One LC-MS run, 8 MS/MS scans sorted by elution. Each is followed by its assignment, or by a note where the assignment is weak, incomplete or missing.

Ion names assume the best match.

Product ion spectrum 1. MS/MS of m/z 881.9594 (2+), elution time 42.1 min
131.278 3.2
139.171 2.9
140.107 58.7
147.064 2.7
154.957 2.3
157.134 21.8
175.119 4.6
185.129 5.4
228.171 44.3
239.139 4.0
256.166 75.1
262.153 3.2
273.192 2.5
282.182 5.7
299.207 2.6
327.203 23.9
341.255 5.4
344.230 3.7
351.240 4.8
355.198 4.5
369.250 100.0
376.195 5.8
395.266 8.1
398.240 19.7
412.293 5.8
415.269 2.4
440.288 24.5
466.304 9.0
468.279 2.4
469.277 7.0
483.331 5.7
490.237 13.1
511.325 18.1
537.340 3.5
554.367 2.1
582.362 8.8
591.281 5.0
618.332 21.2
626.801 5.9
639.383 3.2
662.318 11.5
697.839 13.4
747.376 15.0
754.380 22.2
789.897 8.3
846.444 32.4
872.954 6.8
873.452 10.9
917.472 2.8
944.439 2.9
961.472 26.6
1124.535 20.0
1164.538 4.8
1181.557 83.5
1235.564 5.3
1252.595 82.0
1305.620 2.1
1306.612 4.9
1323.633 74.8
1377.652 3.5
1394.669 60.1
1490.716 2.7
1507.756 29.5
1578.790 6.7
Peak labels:
  175.119 y1
  262.153 y2
  376.195 y3
  490.237 y4
  618.332 y5
  747.376 y6
  846.444 y7
  961.472 y8
  1124.535 y9
  1181.557 y10
  591.281 y10 2+
  1252.595 y11
  626.801 y11 2+
  1323.633 y12
  662.318 y12 2+
  1394.669 y13
  697.839 y13 2+
  1507.756 y14
  754.380 y14 2+
  1578.790 y15
  789.897 y15 2+
  256.166 b2
  369.250 b3
  440.288 b4
  511.325 b5
  582.362 b6
  639.383 b7
  917.472 b9
  944.439 y8-NH3
  1164.538 y10-NH3
  1235.564 y11-NH3
  1305.620 y12-H2O
  1306.612 y12-NH3
  1377.652 y13-NH3
  1490.716 y14-NH3
  239.139 b2-NH3
  351.240 b3-H2O
  157.134 a1
  228.171 a2
  341.255 a3
  412.293 a4
  483.331 a5
  554.367 a6
  872.954 p-H2O 2+
  873.452 p-NH3 2+
  185.129 AL internal
  327.203 ALAA internal
Call: K[Propionyl]ALAAAGYDVEKNNSR
Conf.: fairly confident, 85%
Alternative assignments: [Propionyl]-KALAAAGYDVEKNNSR (doubtful, 5%)
The doubt is over which residue is modified.
Chemical formula: C75H123N23O26
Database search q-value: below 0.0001
Measured neutral mass: 1761.904 Da

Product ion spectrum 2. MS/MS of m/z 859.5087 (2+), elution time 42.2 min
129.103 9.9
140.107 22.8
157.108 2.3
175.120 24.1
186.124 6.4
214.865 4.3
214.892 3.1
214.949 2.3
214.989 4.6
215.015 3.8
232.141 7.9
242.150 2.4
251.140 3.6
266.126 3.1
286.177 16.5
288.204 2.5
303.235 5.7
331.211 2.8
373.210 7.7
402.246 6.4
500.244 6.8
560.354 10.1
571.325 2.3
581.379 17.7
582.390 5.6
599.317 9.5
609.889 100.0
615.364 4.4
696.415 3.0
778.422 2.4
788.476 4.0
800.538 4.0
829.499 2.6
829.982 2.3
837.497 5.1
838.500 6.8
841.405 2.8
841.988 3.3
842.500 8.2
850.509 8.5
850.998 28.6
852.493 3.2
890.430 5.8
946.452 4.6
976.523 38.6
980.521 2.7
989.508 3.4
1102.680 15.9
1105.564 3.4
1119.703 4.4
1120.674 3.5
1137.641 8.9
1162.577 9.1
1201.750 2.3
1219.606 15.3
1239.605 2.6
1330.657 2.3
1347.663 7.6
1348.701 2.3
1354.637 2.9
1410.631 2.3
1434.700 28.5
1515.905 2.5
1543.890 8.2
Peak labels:
  175.120 y1
  288.204 y2
  581.379 y5
  1119.703 y9
  560.354 y9 2+
  609.889 y10 2+
  788.476 y14 2+
  500.244 b6
  599.317 b7
  1137.641 b11
  1543.890 b15
  157.108 y1-H2O
  1102.680 y9-NH3
  1201.750 y10-NH3
  571.325 a7
  1515.905 a15
  850.509 p-H2O 2+
  850.998 p-NH3 2+
  186.124 GK internal
  286.177 TK[Propionyl] internal
Call: AAGKGDVPTK[Propionyl]RPPVLR
Conf.: tentative, 40%
Measured neutral mass: 1717.003 Da

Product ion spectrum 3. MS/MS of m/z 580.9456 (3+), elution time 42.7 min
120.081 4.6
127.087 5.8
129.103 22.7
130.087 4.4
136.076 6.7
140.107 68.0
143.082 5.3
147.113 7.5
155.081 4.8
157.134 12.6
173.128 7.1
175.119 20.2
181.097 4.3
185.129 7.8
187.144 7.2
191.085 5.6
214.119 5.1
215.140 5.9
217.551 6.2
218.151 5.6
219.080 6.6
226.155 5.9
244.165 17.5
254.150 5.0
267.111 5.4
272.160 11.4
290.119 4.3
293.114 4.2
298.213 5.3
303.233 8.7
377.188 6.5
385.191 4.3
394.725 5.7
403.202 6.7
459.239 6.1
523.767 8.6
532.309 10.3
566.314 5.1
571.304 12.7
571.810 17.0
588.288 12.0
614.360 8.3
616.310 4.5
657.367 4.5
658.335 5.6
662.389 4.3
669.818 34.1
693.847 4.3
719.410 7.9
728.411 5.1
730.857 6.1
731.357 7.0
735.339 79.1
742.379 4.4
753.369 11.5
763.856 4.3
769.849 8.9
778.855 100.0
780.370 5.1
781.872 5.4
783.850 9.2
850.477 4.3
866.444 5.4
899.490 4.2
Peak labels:
  175.119 y1
  394.725 y6 2+
  459.239 y7 2+
  523.767 y8 2+
  588.288 y9 2+
  669.818 y10 2+
  735.339 y11 2+
  778.855 y12 2+
  272.160 b2
  403.202 b3
  783.850 b12 2+
  658.335 y5-NH3
  769.849 y12-H2O 2+
  254.150 b2-H2O
  385.191 b3-H2O
  157.134 a1
  244.165 a2
  191.085 SM-CO internal
  219.080 SM internal
  293.114 YE internal
  136.076 Y immonium
Call: K[Propionyl]SMYEEEINETRR
Conf.: leaning, 65%
Alternative assignments: [Propionyl]-KSMYEEEINETRR (doubtful, 25%)
The doubt is over which residue is modified.
Source protein: Lamin-B1 (LMNB1, P20700)
Measured neutral mass: 1739.815 Da

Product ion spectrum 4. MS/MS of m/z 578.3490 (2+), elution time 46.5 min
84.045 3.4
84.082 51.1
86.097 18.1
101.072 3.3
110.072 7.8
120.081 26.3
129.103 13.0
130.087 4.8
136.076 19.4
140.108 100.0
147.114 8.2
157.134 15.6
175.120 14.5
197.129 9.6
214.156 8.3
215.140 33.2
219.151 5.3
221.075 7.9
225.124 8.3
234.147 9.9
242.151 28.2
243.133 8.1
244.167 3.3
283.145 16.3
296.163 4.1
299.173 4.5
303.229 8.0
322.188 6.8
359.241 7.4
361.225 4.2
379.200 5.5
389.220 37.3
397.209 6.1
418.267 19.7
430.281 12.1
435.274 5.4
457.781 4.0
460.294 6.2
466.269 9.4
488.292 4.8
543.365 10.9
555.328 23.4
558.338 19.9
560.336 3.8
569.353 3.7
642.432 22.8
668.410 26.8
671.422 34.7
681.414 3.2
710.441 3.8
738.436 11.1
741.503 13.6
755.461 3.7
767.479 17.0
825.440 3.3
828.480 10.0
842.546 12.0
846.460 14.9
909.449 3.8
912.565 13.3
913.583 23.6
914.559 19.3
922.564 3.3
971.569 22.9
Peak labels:
  147.114 y1
  234.147 y2
  418.267 y3
  555.328 y4
  668.410 y5
  767.479 y6
  914.559 y7
  457.781 y7 2+
  971.569 y8
  242.151 b2
  389.220 b3
  488.292 b4
  738.436 b6
  922.564 b7
  129.103 y1-H2O
  130.087 y1-NH3
  225.124 b2-NH3
  157.134 a1
  214.156 a2
  361.225 a3
  460.294 a4
  710.441 a6
  569.353 p-H2O 2+
  435.274 LHK[Propionyl] internal
  84.082 K-NH3 immonium
  86.097 L/I immonium
  110.072 H immonium
  120.081 F immonium
Call: K[Propionyl]GFVLHK[Propionyl]SK
Conf.: fairly confident, 85%
Chemical formula: C55H90N14O13
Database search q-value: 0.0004
Source protein: SERPINE1 mRNA-binding protein 1 (SERBP1, Q8NC51)
Measured neutral mass: 1154.683 Da

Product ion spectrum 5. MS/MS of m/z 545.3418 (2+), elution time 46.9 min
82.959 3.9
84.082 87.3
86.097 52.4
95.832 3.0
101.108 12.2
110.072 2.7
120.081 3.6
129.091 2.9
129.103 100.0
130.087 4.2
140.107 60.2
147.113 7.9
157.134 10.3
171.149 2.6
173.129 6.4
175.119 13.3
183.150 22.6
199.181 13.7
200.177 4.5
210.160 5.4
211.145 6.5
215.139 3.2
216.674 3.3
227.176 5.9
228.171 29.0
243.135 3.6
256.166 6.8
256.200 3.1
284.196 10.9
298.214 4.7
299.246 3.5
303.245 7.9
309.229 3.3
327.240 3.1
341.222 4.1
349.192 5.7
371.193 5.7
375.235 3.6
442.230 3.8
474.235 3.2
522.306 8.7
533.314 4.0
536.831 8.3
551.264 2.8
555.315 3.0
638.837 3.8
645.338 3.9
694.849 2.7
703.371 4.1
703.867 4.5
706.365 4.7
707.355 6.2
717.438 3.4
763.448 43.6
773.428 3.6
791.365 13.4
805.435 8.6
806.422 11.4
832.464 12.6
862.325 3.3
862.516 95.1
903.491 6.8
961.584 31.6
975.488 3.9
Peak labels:
  175.119 y1
  375.235 y3
  522.306 y4
  763.448 y6
  862.516 y7
  961.584 y8
  228.171 b2
  327.240 b3
  210.160 b2-H2O
  211.145 b2-NH3
  309.229 b3-H2O
  101.108 a1
  200.177 a2
  299.246 a3
  536.831 p-NH3 2+
  256.166 VVG internal
  341.222 VGK[Propionyl] internal
  84.082 K-NH3 immonium
  86.097 L/I immonium
  120.081 F immonium
Call: KVVGK[Propionyl]FSIR
Conf.: fairly confident, 90%
Chemical formula: C51H88N14O12
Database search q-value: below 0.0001
Source protein: Cytosolic non-specific dipeptidase (CNDP2, Q96KP4)
Measured neutral mass: 1088.669 Da

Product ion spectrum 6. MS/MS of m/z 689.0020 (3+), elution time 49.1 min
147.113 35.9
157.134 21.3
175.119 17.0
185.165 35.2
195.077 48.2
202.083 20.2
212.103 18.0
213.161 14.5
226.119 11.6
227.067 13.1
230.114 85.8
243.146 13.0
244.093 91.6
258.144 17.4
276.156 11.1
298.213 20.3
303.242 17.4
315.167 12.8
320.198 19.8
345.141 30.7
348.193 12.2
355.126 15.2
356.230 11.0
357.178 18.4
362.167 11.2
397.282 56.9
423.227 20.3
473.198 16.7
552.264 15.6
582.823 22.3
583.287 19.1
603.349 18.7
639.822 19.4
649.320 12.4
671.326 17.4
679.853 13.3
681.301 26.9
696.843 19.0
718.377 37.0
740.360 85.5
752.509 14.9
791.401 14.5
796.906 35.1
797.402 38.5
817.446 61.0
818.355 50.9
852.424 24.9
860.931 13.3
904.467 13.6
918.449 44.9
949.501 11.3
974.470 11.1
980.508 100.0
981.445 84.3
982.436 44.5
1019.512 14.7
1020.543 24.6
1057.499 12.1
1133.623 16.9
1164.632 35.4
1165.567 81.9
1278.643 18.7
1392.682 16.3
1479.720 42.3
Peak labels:
  147.113 y1
  276.156 y2
  423.227 y3
  552.264 y4
  681.301 y5
  818.355 y6
  981.445 y7
  1165.567 y8
  583.287 y8 2+
  1278.643 y9
  639.822 y9 2+
  1392.682 y10
  696.843 y10 2+
  1479.720 y11
  740.360 y11 2+
  796.906 y12 2+
  860.931 y13 2+
  918.449 y14 2+
  230.114 b2
  345.141 b3
  473.198 b4
  258.144 y2-H2O
  852.424 y13-NH3 2+
  212.103 b2-H2O
  202.083 SN internal
  244.093 QD internal
  298.213 IK[Propionyl] internal
  315.167 ISN internal
  320.198 K[Propionyl]Y-CO internal
  348.193 K[Propionyl]Y internal
  357.178 DQI internal
  797.402 y12 2+ 13C
Call: TQDQISNIK[Propionyl]YHEEFEK
Conf.: fairly confident, 90%
Chemical formula: C91H137N23O32
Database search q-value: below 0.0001
Source protein: LIM and SH3 domain protein 1 (LASP1, Q14847)
Measured neutral mass: 2063.984 Da

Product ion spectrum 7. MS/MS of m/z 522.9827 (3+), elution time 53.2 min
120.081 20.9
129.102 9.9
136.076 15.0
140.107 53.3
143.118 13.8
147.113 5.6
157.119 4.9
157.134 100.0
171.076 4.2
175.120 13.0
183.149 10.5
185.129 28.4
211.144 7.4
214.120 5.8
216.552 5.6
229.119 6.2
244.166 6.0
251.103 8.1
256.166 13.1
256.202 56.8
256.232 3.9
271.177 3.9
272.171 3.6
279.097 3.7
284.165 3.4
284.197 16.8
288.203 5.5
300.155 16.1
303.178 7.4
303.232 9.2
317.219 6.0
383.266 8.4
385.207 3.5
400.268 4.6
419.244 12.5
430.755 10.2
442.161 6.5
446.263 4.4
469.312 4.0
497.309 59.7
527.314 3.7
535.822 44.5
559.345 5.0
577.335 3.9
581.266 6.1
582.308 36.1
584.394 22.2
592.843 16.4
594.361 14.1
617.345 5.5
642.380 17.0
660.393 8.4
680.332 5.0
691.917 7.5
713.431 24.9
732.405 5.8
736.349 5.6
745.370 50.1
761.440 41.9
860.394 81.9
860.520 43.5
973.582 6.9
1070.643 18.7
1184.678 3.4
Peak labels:
  147.113 y1
  244.166 y2
  400.268 y3
  584.394 y4
  713.431 y5
  430.755 y6 2+
  973.582 y7
  1070.643 y8
  535.822 y8 2+
  1184.678 y9
  592.843 y9 2+
  642.380 y10 2+
  691.917 y11 2+
  284.197 b2
  383.266 b3
  497.309 b4
  594.361 b5
  129.102 y1-H2O
  527.314 y8-NH3 2+
  577.335 b5-NH3
  419.244 b7-NH3 2+
  157.134 a1
  256.202 a2
  469.312 a4
  183.149 PL-CO internal
  211.144 PL internal
  214.120 VN internal
  617.345 FEK[Propionyl]R internal
  120.081 F immonium
Call: K[Propionyl]VVNPLFEK[Propionyl]RPK
Conf.: tentative, 55%
Alternative assignments: [Propionyl]-KVVNPLFEK[Propionyl]RPK (doubtful, 35%)
The doubt is over which residue is modified.
Source protein: Large ribosomal subunit protein eL8 (RPL7A, P62424)
Measured neutral mass: 1565.926 Da

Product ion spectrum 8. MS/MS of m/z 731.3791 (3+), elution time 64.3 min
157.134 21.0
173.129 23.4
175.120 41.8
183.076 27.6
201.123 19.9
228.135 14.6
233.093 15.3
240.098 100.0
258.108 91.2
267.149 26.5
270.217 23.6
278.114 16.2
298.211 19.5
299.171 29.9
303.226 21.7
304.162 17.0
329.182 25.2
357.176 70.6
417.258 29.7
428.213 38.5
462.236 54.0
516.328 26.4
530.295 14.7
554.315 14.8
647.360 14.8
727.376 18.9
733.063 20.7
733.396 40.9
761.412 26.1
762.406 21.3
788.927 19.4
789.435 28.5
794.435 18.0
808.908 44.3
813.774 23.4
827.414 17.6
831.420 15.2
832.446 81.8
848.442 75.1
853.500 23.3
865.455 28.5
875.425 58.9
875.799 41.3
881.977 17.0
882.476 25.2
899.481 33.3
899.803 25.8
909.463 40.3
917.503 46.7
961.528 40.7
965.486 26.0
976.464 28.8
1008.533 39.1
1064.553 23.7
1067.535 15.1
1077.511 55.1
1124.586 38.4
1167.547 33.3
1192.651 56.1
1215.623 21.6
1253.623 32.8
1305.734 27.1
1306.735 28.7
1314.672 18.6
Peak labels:
  417.258 y4
  516.328 y5
  647.360 y6
  761.412 y7
  848.442 y8
  961.528 y9
  1124.586 y10
  1253.623 y11
  727.376 y13 2+
  808.908 y14 2+
  865.455 y15 2+
  278.114 b2
  462.236 b3
  1067.535 b8
  831.420 y8-NH3
Call: YNK[Propionyl]LYTVEYLSNMVGGRK isolated at M+1
Conf.: fairly confident, 90%
Chemical formula: C99H155N25O29S
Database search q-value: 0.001
Source protein: Bleomycin hydrolase (BLMH, Q13867)
Measured neutral mass: 2191.115 Da (M+1 peak)

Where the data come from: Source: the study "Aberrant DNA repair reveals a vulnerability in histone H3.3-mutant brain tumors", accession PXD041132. Material from Homo sapiens was analysed. The sample: strain: U2OS; material: cells (histone gel bands from total extract). Cleaved with trypsin. MS instrument: Q Exactive HF | fragmentation: HCD.